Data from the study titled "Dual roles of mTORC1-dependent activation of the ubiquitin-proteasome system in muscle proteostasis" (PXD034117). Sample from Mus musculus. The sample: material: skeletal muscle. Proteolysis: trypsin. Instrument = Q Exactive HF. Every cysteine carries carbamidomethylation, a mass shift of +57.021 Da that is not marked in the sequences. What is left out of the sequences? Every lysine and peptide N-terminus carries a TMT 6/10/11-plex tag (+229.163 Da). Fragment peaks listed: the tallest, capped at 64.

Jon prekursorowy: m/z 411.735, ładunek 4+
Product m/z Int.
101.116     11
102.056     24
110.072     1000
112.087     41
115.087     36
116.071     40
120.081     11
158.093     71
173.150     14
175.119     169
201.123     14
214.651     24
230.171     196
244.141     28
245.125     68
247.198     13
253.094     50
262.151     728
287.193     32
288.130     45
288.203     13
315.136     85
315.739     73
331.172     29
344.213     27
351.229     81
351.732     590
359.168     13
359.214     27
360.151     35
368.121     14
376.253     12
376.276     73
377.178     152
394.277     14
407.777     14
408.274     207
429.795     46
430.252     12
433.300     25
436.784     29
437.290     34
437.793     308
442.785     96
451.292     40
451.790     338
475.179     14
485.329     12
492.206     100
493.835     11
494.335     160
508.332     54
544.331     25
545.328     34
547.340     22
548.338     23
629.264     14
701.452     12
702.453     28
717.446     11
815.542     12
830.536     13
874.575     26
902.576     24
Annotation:
| m/z | ion |
|---|---|
| 110.072 | imm. H |
| 112.087 | imm. R-NH3 |
| 158.093 | y_1-NH3 |
| 175.119 | y_1 |
| 201.123 | int. LS |
| 230.171 | whole tag |
| 244.141 | y_2-H2O |
| 245.125 | y_2-NH3 |
| 253.094 | int. HD |
| 262.151 | y_2 |
| 315.136 | y_5++ |
| 351.732 | b_2++ |
| 359.168 | y_3-H2O |
| 360.151 | y_3-NH3 |
| 368.121 | int. HDN(deam) |
| 377.178 | y_3 |
| 408.274 | b_3++ |
| 442.785 | b_4-H2O++ |
| 451.790 | b_4++ |
| 475.179 | y_4-NH3 |
| 492.206 | y_4 |
| 508.332 | b_5++ |
| 629.264 | y_5 |
| 702.453 | b_2 |
| 815.542 | b_3 |
| 874.575 | a_4 |
| 902.576 | b_4 |
Peptide matches:
1. KDLSIHDN(deam)SR (prob. 99%)
Modifications: deamidation on N8
Molecular formula: C64[13C]8H120N18[15N]2O23
Explained intensity: 74%
Bond coverage: 8 of 9
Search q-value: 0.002
From protein: Protein unc-45 homolog B (Unc45b, Q8CGY6)
Protein's organism: Mus musculus
Observed mass: 1642.911 Da
Order not fixed by the main ion series: K1-D2